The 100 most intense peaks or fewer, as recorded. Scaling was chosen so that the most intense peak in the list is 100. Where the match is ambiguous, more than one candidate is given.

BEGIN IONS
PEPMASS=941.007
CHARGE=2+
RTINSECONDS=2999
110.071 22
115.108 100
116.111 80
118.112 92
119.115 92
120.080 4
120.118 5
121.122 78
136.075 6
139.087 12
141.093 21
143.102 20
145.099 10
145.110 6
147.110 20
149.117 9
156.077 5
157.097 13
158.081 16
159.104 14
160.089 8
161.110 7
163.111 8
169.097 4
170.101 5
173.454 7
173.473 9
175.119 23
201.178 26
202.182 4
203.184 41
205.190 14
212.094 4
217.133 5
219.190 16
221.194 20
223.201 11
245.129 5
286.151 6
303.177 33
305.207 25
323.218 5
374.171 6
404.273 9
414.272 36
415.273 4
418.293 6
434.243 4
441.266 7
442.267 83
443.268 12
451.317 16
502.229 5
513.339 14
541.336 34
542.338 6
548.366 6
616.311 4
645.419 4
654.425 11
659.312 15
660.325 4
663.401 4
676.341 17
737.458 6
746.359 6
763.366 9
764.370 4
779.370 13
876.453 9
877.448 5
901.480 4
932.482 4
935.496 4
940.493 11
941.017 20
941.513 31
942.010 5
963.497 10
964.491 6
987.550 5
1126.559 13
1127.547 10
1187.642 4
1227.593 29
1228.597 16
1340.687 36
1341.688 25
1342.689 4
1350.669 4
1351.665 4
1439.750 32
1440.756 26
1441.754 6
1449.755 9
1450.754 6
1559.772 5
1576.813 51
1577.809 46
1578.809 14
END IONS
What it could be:
* [+304.2054]-HVITYSLSPFEQR [secure]
Mods: an iTRAQ 8-plex tag on the N-terminus | Formula: C79[13C]7H133N22[15N]O24 | Monoisotopic mass: 1880.0099 Da | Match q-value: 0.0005 | Taxon: Sus scrofa
Assignments: 175.119 y1, 303.177 y2, 676.341 y5, 763.366 y6, 876.453 y7, 963.497 y8, 1126.559 y9, 1227.593 y10, 1340.687 y11, 1439.750 y12, 442.267 b1, 541.336 b2, 654.425 b3, 286.151 y2-17, 659.312 y5-17, 746.359 y6-17, 737.458 b4-18, 987.550 b6-18, 414.272 a1, 513.339 a2, 932.482 parent-17^2, 941.017 parent^2, 217.133 internal-PF-28, 245.129 internal-PF, 374.171 internal-PFE, 502.229 internal-PFEQ, 110.071 imm H, 136.075 imm Y, 115.108 tag reporter, 116.111 tag reporter, 118.112 tag reporter, 119.115 tag reporter, 120.118 tag reporter, 121.122 tag reporter, 415.273 a1 iso1, 443.268 b1 iso1, 542.338 b2 iso1, 764.370 y6 iso1, 877.448 y7 iso1, 941.513 parent^2 iso1, 942.010 parent^2 iso2, 1228.597 y10 iso1, 1341.688 y11 iso1, 1342.689 y11 iso2, 1440.756 y12 iso1, 1441.754 y12 iso2

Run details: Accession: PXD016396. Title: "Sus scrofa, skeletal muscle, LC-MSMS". The sample material stems from Sus scrofa domesticus. The sample: run type: fraction series; strain: Duroc x Landrace x Large White crossbred; material: longissimus dorsi skeletal muscle; multiplexed diets: control (1.31% lysine), lysine deficiency (0.83% lysine), lysine rescue, pooled reference; fraction: 10. Digestion protease: trypsin. Instrument = Orbitrap Fusion; fragmentation = HCD.